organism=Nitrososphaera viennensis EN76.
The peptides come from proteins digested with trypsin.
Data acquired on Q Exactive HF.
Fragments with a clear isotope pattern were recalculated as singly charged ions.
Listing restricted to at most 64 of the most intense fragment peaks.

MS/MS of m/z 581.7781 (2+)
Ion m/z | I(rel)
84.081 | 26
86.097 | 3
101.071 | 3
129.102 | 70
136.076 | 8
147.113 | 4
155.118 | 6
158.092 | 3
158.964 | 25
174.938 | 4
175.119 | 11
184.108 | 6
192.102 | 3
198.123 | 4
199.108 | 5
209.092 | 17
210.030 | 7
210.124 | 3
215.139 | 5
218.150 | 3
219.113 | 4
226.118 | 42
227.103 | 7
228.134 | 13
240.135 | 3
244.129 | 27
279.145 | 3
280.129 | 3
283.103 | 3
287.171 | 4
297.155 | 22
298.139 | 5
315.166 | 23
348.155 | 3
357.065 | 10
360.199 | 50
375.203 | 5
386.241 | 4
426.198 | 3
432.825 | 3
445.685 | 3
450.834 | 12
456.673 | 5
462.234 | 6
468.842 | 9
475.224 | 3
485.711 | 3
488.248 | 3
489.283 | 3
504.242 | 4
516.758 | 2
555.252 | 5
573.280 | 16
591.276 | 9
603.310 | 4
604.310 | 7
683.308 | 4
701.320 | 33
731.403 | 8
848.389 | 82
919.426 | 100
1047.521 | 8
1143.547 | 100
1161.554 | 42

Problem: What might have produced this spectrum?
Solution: DKAFEPDGQR 0.99

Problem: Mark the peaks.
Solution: 175.119 is y1 | 360.199 is y3 | 475.224 is y4 | 701.320 is y6 | 848.389 is y7 | 919.426 is y8 | 1047.521 is y9 | 244.129 is b2 | 315.166 is b3 | 462.234 is b4 | 591.276 is b5 | 158.092 is y1-NH3 | 555.252 is y5-NH3 | 683.308 is y6-H2O | 226.118 is b2-H2O | 227.103 is b2-NH3 | 297.155 is b3-H2O | 298.139 is b3-NH3 | 287.171 is a3 | 219.113 is AF internal | 348.155 is AFE internal | 84.081 is K-NH3 immonium | 101.071 is Q immonium

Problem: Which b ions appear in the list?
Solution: b2, b3, b4 and b5.

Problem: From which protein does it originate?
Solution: Uncharacterized protein (NVIE_001170, A0A060HBZ2), residues 184 to 193.